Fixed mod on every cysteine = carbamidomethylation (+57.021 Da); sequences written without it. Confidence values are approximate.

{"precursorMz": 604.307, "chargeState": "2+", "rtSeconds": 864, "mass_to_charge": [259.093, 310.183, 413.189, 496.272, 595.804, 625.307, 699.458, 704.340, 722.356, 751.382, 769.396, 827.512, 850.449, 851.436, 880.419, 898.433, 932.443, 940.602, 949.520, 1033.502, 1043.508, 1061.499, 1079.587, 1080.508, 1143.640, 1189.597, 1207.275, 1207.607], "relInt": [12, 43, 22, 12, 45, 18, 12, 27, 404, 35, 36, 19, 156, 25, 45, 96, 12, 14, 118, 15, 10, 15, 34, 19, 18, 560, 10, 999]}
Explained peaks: 310.183 y2; 625.307 y4; 722.356 y5; 850.449 y6; 949.520 y7; 259.093 b2; 769.396 b6; 898.433 b7; 1061.499 b8; 704.340 y5-H2O; 751.382 b6-H2O; 880.419 b7-H2O; 1033.502 a8; 1207.607 p
Call: EEVKPWEYK (near certain)
PTMs: none | Share of listed intensity explained: 71% | Backbone bonds with an ion: 7 of 8 | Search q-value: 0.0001 | Neutral mass: 1206.599 Da

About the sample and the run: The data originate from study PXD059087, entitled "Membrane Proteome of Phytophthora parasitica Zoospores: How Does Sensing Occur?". The material is from Phytophthora nicotianae. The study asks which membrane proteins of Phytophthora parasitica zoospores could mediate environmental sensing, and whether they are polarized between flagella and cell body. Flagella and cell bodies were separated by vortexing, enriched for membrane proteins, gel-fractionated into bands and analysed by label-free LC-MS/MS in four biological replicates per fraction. Sample conditions: material: zoospore flagella membrane fraction; time: zoospore stage; medium: V8 liquid medium, then 2% water agar for 7 days, zoospores released in water; extract: membrane-enriched (Mem-PER), SDS-PAGE gel band in-gel tryptic digest. Digestion: trypsin. MS/MS acquired on timsTOF Pro.